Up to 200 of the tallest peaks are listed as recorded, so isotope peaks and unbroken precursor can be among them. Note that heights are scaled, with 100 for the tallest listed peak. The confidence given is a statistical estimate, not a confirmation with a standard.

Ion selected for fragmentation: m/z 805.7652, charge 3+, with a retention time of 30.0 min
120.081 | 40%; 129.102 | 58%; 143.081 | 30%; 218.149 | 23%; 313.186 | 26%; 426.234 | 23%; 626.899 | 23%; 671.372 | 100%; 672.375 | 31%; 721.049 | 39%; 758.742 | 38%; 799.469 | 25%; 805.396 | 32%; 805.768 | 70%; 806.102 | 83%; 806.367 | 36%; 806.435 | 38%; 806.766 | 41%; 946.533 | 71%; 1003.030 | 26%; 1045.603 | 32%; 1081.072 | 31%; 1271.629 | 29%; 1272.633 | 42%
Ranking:
#1 AALGVDKIDSWDVVFKPENIAK, 0.90
Modified residues: none | Formula: C111H175N27O33 | Monoisotopic mass: 2414.2846 Da | Mass error: -4.5 ppm | Explained intensity: 75% | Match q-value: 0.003 | Order taken from the database: L3-G4, V5-D12, P17-I20, A21-K22
Ions assigned: y2 = 218.149, y6 = 671.372, y7 = 799.469, y8 = 946.533, y9 = 1045.603, b2 = 143.081, b4 = 313.186, b12 = 1271.629, y1-H2O = 129.102, prec(3+) = 805.768, F immonium = 120.081, y6 isotope = 672.375, prec(3+) isotope = 806.102, prec(3+) 2nd isotope = 806.435, prec(3+) 3rd isotope = 806.766, b12 isotope = 1272.633

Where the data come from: Sample details: material: biological traces on historical clothing; extract: SDS-PAGE single band, trypsin digest. For digestion, trypsin was used. The data come from Orbitrap Astral.